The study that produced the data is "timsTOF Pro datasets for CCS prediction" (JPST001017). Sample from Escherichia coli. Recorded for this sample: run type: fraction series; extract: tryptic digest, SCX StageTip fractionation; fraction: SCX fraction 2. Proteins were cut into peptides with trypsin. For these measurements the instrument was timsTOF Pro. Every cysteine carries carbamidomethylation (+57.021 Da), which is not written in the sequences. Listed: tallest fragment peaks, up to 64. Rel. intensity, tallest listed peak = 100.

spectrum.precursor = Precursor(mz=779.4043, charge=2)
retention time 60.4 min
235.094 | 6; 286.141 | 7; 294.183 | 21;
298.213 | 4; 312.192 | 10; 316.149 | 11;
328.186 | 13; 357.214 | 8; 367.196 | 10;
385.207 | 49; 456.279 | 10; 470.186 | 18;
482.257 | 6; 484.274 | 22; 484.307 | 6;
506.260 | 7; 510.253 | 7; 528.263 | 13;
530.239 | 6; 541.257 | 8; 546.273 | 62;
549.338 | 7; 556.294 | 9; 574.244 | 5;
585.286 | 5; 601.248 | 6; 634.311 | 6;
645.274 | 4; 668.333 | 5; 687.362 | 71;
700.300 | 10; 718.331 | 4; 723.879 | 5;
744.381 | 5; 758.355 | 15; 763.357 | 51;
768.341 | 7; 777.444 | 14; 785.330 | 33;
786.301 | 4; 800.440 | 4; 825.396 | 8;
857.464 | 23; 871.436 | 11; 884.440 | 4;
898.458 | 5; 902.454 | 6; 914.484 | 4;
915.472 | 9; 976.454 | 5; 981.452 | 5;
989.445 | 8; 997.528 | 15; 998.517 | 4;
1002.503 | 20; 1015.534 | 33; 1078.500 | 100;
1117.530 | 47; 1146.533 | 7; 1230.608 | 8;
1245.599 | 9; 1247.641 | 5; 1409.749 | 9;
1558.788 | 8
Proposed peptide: IDVLDSDIPADTGVK [high, 90%]
Modified residues: none; Calculated mass: 1556.7934 Da; Precursor error: +0.4 ppm; Bonds covered: 6 of 14; Protein match: Uncharacterized protein YfeY (yfeY, P76537); Protein positions: 107-121; Stretches of unproven order: I1-V3, P9-K15
Annotated peaks: {"internal LDS": 316.149, "b3": 328.186, "internal PADTGV": 541.257, "b5": 556.294, "y7": 687.362, "b7": 758.355, "y8": 800.440, "b8": 871.436, "y9": 915.472, "y10": 1002.503, "y11": 1117.530, "y12": 1230.608}